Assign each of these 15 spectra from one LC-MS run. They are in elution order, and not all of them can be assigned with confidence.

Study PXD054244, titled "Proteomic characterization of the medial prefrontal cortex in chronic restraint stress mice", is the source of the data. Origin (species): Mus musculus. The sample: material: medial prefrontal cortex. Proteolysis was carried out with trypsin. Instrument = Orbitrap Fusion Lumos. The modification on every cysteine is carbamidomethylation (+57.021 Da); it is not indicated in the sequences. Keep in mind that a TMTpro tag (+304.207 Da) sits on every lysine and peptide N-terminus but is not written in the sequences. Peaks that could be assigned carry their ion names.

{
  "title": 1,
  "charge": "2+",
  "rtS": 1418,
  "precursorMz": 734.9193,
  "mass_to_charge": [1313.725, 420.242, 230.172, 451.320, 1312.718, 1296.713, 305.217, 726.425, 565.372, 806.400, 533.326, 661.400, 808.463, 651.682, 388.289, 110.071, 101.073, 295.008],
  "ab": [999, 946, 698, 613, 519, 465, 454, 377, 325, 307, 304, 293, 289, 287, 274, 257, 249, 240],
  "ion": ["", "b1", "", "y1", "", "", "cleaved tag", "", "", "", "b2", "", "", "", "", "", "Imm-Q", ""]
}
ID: DLQNENK
Confidence: fairly confident

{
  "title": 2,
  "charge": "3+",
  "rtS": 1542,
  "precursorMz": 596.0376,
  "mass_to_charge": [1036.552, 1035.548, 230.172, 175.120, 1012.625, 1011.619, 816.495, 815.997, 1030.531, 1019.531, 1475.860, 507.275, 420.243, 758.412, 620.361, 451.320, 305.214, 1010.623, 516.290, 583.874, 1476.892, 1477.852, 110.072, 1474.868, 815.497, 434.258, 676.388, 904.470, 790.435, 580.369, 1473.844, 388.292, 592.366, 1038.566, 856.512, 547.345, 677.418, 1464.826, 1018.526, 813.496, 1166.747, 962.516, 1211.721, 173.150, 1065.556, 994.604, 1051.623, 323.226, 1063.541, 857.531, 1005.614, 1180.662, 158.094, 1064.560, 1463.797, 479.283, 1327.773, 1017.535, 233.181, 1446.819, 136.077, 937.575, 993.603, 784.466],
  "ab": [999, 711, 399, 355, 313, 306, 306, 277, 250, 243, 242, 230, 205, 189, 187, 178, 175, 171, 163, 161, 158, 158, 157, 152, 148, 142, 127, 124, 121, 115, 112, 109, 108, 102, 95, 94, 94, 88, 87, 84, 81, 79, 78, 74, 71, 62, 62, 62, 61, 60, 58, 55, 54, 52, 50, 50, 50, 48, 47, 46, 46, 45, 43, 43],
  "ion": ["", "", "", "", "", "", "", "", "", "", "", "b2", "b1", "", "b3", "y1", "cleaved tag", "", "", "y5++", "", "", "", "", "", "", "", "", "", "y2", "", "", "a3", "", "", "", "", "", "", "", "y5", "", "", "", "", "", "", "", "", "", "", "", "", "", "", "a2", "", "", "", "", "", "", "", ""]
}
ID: DSLPGKEK
Confidence: leaning

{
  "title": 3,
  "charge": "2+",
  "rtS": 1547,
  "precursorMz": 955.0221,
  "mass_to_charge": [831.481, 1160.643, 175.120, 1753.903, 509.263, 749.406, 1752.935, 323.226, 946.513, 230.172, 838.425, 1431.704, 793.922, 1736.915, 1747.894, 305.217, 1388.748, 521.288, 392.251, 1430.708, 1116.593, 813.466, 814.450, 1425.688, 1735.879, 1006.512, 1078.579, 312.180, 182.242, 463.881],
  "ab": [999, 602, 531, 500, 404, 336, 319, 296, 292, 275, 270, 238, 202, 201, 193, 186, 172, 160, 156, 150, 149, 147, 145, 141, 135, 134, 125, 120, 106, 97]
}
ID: none found

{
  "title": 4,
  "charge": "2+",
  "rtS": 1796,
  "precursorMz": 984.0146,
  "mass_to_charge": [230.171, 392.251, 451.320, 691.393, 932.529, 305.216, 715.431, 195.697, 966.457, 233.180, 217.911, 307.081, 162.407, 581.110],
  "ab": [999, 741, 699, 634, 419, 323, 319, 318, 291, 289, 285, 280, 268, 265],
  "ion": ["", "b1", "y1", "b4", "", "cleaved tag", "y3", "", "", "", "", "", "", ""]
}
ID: SIADSEESETYK
Confidence: fairly confident

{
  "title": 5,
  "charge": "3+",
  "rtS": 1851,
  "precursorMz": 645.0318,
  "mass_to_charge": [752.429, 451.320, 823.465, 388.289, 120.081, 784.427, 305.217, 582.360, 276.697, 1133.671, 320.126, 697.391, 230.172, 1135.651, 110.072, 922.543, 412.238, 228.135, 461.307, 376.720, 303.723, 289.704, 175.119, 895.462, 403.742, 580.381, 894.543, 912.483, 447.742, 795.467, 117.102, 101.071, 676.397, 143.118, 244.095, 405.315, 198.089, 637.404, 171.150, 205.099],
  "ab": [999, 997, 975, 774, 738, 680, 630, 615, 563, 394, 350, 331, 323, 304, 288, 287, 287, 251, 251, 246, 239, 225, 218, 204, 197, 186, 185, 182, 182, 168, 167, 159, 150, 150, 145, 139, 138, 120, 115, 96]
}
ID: no peptide assigned

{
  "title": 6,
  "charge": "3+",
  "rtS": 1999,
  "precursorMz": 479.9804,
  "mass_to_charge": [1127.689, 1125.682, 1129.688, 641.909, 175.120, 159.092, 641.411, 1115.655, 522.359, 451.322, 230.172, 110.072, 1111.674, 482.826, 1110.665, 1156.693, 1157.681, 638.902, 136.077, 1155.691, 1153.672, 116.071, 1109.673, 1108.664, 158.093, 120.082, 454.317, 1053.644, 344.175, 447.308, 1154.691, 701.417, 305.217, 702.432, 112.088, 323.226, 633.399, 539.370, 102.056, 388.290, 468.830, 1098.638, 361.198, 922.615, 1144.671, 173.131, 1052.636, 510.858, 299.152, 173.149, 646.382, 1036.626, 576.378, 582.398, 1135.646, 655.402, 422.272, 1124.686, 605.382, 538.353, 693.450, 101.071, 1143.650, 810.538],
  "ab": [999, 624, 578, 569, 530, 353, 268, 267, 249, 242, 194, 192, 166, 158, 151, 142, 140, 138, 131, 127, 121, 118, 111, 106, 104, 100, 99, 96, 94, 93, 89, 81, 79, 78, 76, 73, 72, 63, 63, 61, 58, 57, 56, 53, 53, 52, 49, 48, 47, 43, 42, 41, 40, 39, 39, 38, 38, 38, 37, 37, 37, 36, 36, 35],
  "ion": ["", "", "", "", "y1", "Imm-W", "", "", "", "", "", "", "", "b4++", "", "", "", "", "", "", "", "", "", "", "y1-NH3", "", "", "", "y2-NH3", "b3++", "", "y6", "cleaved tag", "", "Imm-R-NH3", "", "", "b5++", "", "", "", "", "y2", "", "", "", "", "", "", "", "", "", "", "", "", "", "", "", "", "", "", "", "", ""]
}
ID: KVGALWR
Confidence: fairly confident

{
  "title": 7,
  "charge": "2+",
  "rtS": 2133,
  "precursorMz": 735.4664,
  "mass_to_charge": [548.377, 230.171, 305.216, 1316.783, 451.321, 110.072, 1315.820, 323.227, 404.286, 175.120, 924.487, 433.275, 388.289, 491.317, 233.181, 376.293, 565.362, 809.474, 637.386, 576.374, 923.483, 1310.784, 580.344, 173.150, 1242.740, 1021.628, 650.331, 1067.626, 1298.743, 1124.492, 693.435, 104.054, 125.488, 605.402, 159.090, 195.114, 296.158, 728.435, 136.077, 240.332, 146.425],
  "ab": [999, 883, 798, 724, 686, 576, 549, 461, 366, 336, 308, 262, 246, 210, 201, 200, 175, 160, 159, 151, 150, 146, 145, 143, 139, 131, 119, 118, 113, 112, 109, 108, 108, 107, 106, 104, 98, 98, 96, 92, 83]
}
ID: unidentified

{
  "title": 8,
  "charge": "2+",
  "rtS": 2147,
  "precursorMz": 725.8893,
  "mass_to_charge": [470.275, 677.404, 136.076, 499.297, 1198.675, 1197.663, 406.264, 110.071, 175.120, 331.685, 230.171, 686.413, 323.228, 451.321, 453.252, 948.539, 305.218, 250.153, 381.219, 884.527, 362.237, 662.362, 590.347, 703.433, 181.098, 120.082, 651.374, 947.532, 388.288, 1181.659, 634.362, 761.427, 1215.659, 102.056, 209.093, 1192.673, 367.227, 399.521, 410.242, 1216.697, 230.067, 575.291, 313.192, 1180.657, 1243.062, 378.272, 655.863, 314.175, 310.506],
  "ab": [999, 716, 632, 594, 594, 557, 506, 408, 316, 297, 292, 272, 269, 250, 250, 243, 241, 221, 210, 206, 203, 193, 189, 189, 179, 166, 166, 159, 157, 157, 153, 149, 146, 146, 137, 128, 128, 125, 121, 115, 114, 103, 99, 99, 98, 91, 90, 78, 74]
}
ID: not identified

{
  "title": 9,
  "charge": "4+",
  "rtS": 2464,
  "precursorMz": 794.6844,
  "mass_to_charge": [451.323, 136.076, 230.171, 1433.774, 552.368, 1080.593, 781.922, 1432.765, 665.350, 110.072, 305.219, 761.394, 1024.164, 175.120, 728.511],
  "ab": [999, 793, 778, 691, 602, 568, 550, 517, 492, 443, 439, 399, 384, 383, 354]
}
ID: none found

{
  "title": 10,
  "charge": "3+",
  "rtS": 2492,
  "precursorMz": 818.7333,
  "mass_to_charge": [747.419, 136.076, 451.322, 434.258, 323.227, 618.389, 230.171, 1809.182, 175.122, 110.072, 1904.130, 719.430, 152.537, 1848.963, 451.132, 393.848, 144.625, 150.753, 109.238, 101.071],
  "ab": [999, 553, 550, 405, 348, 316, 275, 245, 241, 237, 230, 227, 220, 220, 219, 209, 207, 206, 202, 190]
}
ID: not identified

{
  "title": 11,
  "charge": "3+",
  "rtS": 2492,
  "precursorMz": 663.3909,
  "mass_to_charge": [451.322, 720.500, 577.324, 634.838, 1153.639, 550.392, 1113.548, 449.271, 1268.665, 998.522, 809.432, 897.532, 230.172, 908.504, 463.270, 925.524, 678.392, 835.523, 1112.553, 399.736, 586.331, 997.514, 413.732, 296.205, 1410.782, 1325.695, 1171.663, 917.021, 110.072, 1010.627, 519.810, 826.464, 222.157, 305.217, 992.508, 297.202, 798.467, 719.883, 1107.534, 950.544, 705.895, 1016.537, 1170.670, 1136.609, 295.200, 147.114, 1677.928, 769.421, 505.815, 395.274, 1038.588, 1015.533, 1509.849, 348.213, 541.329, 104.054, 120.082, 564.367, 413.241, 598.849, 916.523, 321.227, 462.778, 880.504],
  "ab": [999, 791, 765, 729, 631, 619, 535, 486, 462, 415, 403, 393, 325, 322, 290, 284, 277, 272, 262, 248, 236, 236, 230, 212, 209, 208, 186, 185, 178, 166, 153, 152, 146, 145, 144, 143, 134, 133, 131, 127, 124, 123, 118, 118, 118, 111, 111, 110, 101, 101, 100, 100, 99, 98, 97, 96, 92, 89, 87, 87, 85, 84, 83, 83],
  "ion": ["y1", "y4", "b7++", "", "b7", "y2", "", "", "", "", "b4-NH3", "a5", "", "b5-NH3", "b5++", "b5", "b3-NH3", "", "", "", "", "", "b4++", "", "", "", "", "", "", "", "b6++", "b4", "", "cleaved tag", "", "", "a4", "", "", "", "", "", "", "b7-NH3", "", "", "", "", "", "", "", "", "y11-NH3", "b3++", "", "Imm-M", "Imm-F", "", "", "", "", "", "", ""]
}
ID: RFSMVIDNGIVK picked at isotope +1
Confidence: leaning

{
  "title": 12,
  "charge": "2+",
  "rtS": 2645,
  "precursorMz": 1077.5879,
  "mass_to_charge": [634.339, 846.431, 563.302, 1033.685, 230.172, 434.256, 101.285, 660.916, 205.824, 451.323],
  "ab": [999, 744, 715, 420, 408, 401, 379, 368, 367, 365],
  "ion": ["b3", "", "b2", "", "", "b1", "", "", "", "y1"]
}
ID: EEAPDILCLQETK
Confidence: fairly confident

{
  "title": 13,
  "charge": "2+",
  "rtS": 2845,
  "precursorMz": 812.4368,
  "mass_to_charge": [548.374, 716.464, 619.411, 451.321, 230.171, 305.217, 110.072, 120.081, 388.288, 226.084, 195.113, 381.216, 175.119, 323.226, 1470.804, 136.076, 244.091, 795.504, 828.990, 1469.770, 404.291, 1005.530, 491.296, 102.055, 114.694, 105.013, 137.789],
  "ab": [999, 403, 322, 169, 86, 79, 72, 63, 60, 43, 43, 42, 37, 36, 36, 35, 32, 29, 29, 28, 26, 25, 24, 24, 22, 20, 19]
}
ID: unidentified

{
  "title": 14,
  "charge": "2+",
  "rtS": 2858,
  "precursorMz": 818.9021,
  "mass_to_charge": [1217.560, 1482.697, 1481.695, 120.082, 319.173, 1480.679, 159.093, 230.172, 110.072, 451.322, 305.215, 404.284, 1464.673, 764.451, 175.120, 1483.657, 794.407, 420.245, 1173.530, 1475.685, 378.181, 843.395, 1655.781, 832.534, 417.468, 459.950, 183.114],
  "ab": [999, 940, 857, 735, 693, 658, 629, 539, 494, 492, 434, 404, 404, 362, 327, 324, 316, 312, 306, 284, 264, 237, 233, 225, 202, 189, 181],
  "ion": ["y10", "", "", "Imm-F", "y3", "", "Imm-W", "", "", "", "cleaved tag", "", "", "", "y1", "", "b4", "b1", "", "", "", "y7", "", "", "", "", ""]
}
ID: DSTWFTFESGR
Confidence: tentative

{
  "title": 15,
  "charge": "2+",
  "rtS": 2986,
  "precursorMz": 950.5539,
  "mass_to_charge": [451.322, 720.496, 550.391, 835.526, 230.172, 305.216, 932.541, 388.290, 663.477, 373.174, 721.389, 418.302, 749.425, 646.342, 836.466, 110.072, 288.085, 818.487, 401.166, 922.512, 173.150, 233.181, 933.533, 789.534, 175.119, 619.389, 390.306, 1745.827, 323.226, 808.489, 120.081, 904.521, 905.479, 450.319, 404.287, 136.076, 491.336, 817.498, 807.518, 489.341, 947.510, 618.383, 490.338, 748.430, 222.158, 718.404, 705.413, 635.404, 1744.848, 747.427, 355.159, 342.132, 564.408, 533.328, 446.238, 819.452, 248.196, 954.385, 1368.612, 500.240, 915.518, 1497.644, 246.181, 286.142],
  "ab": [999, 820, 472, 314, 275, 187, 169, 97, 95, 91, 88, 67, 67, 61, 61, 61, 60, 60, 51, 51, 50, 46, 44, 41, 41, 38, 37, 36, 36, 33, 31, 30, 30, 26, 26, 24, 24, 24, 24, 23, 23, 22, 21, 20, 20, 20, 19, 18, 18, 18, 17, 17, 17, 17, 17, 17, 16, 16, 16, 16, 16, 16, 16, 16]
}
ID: unidentified